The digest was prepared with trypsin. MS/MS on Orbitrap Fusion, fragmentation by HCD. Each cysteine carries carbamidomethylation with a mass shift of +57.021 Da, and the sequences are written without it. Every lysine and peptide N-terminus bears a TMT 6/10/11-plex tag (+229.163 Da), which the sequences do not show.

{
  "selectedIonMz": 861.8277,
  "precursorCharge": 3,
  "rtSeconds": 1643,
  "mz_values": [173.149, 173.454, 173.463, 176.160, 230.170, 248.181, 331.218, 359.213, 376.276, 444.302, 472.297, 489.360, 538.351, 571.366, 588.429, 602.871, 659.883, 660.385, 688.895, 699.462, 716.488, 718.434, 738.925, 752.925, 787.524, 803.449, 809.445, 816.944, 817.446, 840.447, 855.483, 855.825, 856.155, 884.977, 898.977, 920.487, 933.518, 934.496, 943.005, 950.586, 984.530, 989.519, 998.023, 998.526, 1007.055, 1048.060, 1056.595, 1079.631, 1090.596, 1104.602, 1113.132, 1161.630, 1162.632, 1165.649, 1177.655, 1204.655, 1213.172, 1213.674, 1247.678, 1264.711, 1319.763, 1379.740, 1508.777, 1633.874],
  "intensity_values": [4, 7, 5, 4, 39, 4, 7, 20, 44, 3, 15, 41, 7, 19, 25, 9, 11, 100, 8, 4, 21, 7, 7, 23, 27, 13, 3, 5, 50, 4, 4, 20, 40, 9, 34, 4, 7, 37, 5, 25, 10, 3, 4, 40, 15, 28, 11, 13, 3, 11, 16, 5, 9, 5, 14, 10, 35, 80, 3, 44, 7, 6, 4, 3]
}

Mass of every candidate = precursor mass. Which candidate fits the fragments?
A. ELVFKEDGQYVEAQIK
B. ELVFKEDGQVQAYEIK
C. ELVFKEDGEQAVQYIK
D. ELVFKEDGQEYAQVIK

ELVFKEDGQEYAQVIK, candidate D.

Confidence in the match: 99%
Peaks accounted for: {"intact tag": 230.17, "a(1)": 331.22, "b(1)": 359.21, "y(1)": 376.28, "a(2)": 444.30, "b(2)": 472.30, "y(2)": 489.36, "b(5)(2+)": 538.35, "b(3)": 571.37, "y(3)": 588.43, "b(6)(2+)": 602.87, "b(7)(2+)": 660.39, "b(8)(2+)": 688.90, "y(4)-NH3": 699.46, "y(4)": 716.49, "b(4)": 718.43, "b(9)(2+)": 752.93, "y(5)": 787.52, "b(10)(2+)": 817.45, "precursor-H2O(3+)": 855.83, "precursor-NH3(3+)": 856.16, "b(11)(2+)": 898.98, "y(12)(2+)": 933.52, "b(12)(2+)": 934.50, "y(6)": 950.59, "b(13)-H2O(2+)": 989.52, "b(13)(2+)": 998.53, "y(13)(2+)": 1007.06, "b(14)(2+)": 1048.06, "y(14)(2+)": 1056.60, "y(7)": 1079.63, "b(15)(2+)": 1104.60, "y(15)(2+)": 1113.13, "y(9)-NH3": 1247.68, "y(9)": 1264.71, "b(7)": 1319.76, "y(10)": 1379.74, "y(11)": 1508.78, "b(10)": 1633.87}